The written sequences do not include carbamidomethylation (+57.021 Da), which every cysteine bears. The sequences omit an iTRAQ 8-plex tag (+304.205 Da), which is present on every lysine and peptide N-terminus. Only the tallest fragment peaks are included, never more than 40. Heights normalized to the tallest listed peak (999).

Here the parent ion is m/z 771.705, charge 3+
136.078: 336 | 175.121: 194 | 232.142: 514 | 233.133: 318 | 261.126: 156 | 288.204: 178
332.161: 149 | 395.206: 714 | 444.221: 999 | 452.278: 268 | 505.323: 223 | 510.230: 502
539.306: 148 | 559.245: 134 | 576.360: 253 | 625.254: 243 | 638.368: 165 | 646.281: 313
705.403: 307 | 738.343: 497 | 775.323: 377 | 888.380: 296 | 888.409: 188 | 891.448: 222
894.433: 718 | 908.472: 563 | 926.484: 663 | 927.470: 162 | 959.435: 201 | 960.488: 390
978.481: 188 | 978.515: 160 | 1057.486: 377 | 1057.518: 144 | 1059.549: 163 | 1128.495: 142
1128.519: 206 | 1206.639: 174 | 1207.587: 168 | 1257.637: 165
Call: SLAEGESVEFAIESDPDGR with an M+1 precursor [very likely, 90%]
Modified residues: only the fixed ones | Chemical formula: C91[13C]7H154N25[15N]O38 | Monoisotopic mass: 2311.1123 Da | Bond coverage: 13 of 18 | Neutral mass: 2312.093 Da (M+1 peak) | Residues whose order the peaks leave open: S1-L2, G5-S7, V8-E9, P16-D17
Ions assigned:
ion	m/z
y1	175.121
y2	232.142
y4	444.221
b2	505.323
y5	559.245
b3	576.360
y6	646.281
b4	705.403
y7	775.323
y8	888.409
y9	959.435
b7-H2O	960.488
b7	978.515
b8-H2O	1059.549
b9	1206.639

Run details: Sample source (organism): Arachis hypogaea. Enzyme used for proteolysis: trypsin. Source instrument: TripleTOF 5600.